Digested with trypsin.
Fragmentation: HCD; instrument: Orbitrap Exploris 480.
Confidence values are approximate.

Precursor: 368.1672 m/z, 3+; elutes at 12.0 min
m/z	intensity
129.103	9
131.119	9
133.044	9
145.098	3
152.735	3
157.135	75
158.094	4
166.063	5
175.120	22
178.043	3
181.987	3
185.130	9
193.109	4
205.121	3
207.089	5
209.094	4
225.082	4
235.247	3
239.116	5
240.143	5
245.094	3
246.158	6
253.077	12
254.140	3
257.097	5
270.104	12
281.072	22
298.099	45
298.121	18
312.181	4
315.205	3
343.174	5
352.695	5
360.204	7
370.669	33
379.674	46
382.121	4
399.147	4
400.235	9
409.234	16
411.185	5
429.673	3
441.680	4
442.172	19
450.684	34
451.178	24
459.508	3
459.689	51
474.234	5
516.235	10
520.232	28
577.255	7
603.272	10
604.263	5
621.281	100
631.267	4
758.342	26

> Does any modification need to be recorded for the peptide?
Yes, modified as follows: carbamidomethylation on C3 and carbamidomethylation on C6.

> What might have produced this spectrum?
ALC(+57.02)HTC(+57.02)NAR
Reliability: confident
Also possible: none

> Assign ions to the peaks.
{"y1": 175.120, "y2": 246.158, "y3": 360.204, "y4": 520.232, "y5": 621.281, "y6": 758.342, "y6++": 379.674, "y7++": 459.689, "y8++": 516.235, "b2": 185.130, "y1-NH3": 158.094, "y3-NH3": 343.174, "y5-H2O": 603.272, "y6-H2O++": 370.669, "y7-H2O++": 450.684, "y7-NH3++": 451.178, "a2": 157.135, "int HT": 239.116, "int C(+57.02)H-CO": 270.104, "int C(+57.02)H": 298.099, "int C(+57.02)HT": 399.147, "int LC(+57.02)H": 411.185, "C(cam) immonium": 133.044}